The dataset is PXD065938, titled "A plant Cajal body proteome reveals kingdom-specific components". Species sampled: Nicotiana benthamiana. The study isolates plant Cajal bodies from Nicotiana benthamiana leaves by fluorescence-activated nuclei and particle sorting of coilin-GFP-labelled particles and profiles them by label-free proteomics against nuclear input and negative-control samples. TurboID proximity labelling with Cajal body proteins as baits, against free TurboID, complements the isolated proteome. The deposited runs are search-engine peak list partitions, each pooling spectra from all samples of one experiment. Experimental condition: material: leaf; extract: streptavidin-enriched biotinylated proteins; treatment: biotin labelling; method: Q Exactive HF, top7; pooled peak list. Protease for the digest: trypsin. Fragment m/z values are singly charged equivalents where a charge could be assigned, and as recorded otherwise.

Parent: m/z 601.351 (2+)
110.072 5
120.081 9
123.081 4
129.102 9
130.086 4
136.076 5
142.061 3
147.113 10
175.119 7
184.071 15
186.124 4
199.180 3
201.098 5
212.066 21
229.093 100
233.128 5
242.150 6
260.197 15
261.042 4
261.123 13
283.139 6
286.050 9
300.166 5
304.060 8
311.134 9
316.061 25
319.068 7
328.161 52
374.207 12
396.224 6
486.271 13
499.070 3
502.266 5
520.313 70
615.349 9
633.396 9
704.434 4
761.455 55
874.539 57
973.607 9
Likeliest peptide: NNVIGALPYLK
Estimated confidence: 99%
Modifications: none | Monoisotopic mass: 1200.6867 Da | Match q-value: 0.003 | Neutral mass: 1200.687 Da | Specificity: one end was not made by the enzyme | Order taken from the database: P8-Y9
Peaks accounted for:
110.072 5 ?
120.081 9 ?
123.081 4 ?
129.102 9 y1-H2O
130.086 4 y1-NH3
136.076 5 Imm-Y
142.061 3 ?
147.113 10 y1
175.119 7 ?
184.071 15 ?
186.124 4 ?
199.180 3 ?
201.098 5 a2
212.066 21 b2-NH3
229.093 100 b2
233.128 5 PY-CO internal
242.150 6 IGA internal
260.197 15 y2
261.042 4 ?
261.123 13 PY internal
283.139 6 ?
286.050 9 ?
300.166 5 a3
304.060 8 ?
311.134 9 b3-NH3
316.061 25 ?
319.068 7 ?
328.161 52 b3
374.207 12 LPY internal
396.224 6 ?
486.271 13 ?
499.070 3 ?
502.266 5 ?
520.313 70 y4
615.349 9 ?
633.396 9 y5
704.434 4 y6
761.455 55 y7
874.539 57 y8
973.607 9 y9